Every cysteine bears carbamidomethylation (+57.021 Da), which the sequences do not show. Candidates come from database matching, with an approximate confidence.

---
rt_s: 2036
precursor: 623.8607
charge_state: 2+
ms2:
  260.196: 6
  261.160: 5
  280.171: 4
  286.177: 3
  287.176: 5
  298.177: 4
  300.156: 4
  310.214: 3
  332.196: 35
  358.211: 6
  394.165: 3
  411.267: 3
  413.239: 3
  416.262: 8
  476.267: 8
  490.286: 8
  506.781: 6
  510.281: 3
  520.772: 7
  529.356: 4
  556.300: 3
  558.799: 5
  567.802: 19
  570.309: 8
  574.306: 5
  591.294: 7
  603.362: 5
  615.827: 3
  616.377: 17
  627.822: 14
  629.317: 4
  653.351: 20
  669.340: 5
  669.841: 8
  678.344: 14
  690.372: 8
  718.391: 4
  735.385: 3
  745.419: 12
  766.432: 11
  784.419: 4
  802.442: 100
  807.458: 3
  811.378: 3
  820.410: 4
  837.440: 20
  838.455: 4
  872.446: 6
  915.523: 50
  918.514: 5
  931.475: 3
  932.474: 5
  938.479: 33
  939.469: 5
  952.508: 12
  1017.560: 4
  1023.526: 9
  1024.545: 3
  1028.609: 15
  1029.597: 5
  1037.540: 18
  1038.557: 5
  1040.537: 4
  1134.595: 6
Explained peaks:
416.26: y4
616.38: y6 +SL
745.42: y7 +E
802.44: y8 +G
915.52: y9 +L
1028.61: y10 +L
332.20: b3 +AFL
300.16: internal-LGE
413.24: internal-LLGE
Putative peptide: AFLLGESLGLAR 99%
PTMs: none
Bond coverage: 6 of 11
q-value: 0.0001
Protein match: General secretory system II protein E, N-terminal domain protein (MXAN_2924, Q1D888)
Organism: Myxococcus xanthus
Apparently also in the isolation window: DKLDKGTNPAVDTLADALYTEIK (4+, m/z 623.58): y2 260.20, y4 490.29, y5 653.35, y6 766.43, b8 872.45, b10 1040.54

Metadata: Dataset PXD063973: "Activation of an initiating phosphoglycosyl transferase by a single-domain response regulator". The origin of the sample is Myxococcus xanthus DK 1622. Recorded for this sample: strain: DK1622 background; material: cells. Proteins were proteolysed with trypsin. Data were collected with HCD fragmentation on Orbitrap Exploris 480.